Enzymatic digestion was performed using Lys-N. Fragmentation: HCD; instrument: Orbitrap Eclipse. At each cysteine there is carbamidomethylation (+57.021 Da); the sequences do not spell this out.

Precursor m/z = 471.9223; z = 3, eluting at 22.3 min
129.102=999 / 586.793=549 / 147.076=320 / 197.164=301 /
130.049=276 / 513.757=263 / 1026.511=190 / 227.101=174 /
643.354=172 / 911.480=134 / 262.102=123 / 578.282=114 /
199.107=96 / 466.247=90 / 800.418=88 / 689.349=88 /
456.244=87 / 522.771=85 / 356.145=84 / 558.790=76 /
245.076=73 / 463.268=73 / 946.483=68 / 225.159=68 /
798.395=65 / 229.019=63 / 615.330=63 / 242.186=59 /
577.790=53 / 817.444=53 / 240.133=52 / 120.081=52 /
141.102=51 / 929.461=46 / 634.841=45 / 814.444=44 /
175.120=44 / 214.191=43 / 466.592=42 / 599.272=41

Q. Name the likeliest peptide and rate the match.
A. KIPEEKDKALDQ
Confidence in the match: high, 98%

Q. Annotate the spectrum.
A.
m/z 130.049: y1-NH3
m/z 147.076: y1
m/z 214.191: a2
m/z 225.159: b2-NH3
m/z 242.186: b2
m/z 245.076: y2-NH3
m/z 262.102: y2
m/z 356.145: internal PEE
m/z 466.247: precursor-NH3+++
m/z 577.790: y10-H2O++
m/z 578.282: y10-NH3++
m/z 586.793: y10++
m/z 689.349: y6
m/z 800.418: y7-NH3
m/z 817.444: y7
m/z 929.461: y8-NH3
m/z 946.483: y8

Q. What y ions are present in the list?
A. y1, y2, y6, y7, y8 and y10.

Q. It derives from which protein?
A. Microtubule-associated protein 1A (MAP1A, P78559), residues 1490 to 1501.